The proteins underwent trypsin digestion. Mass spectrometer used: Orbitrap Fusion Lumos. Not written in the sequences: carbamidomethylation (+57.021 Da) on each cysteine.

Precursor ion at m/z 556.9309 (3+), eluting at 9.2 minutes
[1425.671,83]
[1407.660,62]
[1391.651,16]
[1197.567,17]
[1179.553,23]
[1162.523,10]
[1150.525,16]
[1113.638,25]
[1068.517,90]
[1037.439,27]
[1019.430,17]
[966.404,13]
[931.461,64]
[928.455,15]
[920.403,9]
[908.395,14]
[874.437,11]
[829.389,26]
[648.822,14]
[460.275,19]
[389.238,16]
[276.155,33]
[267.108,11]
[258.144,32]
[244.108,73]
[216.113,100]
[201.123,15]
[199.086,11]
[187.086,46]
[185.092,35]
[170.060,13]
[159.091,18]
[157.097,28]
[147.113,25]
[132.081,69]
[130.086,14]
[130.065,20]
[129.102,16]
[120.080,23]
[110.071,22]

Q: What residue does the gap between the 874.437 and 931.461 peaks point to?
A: The gap comes to 57.024. The residue that fits is glycine (G), residue mass 57.021.

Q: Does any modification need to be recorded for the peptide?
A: No, none.

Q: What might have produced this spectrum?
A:
  GWEVEHGGNGWAIEK (confidence 99%)

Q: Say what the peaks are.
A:
mz,ion
216.11,a2
1068.52,y10
1425.67,y13
244.11,b2
931.46,y9
1407.66,y13-H2O
276.16,y2
258.14,y2-H2O
147.11,y1
1179.55,y11-H2O
110.07,Imm-H
460.28,y4
159.09,Imm-W
1197.57,y11
389.24,y3
129.10,y1-H2O
648.82,y12++
130.09,y1-NH3
966.40,b9
874.44,y8
267.11,EH internal

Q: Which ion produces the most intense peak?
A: What appears at m/z 216.113 is a2, namely the first 2 residues (GW), charge 1+, minus CO.

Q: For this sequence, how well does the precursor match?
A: Calc. m/z 556.9303, error +1.0 ppm.

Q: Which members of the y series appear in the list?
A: y1, y2, y3, y4, y8, y9, y10, y11, y12 and y13.

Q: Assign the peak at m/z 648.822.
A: At m/z 648.822: y12++, corresponding to the last 12 residues (VEHGGNGWAIEK), charge 2+.